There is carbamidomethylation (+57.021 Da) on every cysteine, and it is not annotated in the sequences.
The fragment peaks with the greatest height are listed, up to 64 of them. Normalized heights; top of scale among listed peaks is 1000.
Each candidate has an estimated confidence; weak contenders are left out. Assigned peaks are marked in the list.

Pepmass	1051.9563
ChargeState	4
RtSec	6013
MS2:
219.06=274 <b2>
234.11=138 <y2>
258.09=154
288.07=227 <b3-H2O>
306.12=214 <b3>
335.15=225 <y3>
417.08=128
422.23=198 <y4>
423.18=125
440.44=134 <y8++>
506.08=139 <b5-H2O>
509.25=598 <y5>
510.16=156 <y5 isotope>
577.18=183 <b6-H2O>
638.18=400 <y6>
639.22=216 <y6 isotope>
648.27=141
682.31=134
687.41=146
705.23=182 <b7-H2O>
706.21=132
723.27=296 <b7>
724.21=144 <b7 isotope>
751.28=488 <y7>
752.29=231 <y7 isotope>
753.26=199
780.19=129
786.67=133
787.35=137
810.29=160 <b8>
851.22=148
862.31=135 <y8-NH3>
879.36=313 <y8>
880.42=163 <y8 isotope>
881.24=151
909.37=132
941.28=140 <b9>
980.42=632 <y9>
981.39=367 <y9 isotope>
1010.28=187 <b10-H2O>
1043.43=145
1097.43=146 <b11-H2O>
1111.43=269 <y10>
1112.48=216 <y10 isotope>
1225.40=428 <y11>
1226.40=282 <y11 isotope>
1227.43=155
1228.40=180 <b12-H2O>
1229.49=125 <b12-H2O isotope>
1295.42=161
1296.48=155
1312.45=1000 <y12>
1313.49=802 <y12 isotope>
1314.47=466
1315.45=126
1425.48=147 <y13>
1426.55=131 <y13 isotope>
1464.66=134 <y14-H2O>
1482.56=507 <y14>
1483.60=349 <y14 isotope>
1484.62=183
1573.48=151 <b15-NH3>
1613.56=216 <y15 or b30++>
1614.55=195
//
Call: FASMSAQSMSSMQESFVEMSSSSFMGISNMTQLESSTSK
Estimated confidence: 0.99
Modifications: none
Elemental formula: C172H274N44O66S6
Monoisotopic mass: 4203.7761 Da
Intensity explained: 76%
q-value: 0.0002
From protein: Titin (TTN, Q8WZ42)
Location: 34207-34245
Residues whose order the peaks leave open: F1-A2, M4-Q7, S10-M25, S38-K39

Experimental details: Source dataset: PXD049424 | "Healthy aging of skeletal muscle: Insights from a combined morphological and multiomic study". Organism of origin: Homo sapiens. Sample conditions: material: skeletal muscle biopsy; clinical group: healthy (no neuromuscular disorder); extract: whole tissue protein lysate, tryptic digest. The digesting enzyme was trypsin. The peptide ions were fragmented by HCD; the mass spectrometer was Orbitrap Fusion Lumos. Fragment masses are of low resolution, good to about 0.5 m/z.